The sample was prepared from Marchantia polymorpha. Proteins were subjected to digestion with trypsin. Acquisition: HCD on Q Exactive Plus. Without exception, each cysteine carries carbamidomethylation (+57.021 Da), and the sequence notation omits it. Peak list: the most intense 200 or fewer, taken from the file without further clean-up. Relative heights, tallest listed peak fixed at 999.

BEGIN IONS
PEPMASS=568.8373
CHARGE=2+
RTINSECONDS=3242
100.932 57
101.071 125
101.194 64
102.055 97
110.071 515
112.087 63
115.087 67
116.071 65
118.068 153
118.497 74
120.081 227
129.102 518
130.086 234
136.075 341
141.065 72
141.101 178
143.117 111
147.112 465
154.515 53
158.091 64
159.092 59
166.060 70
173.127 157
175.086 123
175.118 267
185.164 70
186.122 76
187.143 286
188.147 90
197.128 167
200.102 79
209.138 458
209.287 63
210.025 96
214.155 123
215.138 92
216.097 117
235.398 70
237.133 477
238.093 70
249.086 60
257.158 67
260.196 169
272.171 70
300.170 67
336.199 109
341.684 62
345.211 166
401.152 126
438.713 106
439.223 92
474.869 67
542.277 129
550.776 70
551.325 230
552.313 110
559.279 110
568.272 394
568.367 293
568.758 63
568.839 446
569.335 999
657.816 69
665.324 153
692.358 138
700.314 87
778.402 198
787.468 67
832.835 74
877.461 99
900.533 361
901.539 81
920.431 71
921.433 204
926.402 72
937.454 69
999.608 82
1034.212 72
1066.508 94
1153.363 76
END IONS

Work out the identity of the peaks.
147.112 → y_1 +K
260.196 → y_2 +L
900.533 → y_8
999.608 → y_9 +V
237.133 → b_2 +HV
336.199 → b_3 +V
665.324 → b_6 +EAE
778.402 → b_7 +L
877.461 → b_8 +V
129.102 → y_1-18
130.086 → y_1-17
209.138 → a_2
102.055 → immonium E
110.071 → immonium H
901.539 → y_8 isotope

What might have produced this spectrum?
HVVEAELVLK
Confidence: 99%
Not ruled out: none in contention

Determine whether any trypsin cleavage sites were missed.
None were missed.

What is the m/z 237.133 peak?
m/z 237.133 is labelled b_2, which refers to the first 2 residues (HV), charge 1+.